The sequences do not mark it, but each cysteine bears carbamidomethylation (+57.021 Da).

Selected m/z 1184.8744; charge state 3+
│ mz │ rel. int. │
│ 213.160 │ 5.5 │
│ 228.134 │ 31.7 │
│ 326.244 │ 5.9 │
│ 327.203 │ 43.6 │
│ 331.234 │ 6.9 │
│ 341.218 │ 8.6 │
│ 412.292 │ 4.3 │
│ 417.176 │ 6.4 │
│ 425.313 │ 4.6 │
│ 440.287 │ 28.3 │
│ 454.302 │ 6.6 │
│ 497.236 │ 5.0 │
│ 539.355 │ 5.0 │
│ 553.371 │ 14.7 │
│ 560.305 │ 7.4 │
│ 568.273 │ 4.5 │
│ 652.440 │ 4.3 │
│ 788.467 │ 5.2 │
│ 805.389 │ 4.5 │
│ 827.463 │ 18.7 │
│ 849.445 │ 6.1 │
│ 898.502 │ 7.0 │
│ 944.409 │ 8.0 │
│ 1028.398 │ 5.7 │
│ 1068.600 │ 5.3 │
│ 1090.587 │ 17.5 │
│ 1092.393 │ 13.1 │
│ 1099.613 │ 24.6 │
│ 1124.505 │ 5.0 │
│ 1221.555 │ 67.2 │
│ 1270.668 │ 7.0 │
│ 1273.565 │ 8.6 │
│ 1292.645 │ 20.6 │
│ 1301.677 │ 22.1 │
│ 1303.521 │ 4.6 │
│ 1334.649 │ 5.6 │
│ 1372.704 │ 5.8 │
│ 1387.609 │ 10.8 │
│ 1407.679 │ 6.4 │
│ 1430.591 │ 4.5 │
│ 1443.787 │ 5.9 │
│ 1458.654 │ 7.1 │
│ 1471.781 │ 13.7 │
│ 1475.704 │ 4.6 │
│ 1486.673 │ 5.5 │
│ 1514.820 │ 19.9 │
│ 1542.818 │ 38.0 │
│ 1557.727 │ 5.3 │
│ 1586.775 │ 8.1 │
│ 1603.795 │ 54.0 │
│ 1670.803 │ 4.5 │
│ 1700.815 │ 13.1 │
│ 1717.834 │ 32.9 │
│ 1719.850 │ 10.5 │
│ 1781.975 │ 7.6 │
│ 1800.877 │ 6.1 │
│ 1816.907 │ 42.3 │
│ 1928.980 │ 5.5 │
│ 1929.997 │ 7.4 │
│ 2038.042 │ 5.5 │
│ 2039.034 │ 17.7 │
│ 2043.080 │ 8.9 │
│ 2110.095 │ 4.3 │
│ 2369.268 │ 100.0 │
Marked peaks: 805.39 (y7); 1124.51 (y10 +GFD); 1221.56 (y11 +P); 1334.65 (y12 +I); 1719.85 (y16); 1092.39 (b9); 1430.59 (b12 +PIQ); 1486.67 (y27-NH3 2+); 1028.40 (b9-CH4SO)
Peptide: VFDDSDM[+15.9949]HEPIQFQAGSGQLIPGFDQQAAEMK, 0.60

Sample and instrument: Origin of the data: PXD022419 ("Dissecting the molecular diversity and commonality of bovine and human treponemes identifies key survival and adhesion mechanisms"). Sample details: organism: Treponema phagedenis; material: cell pellet. Proteolysis was carried out with trypsin. Instrument | Q Exactive.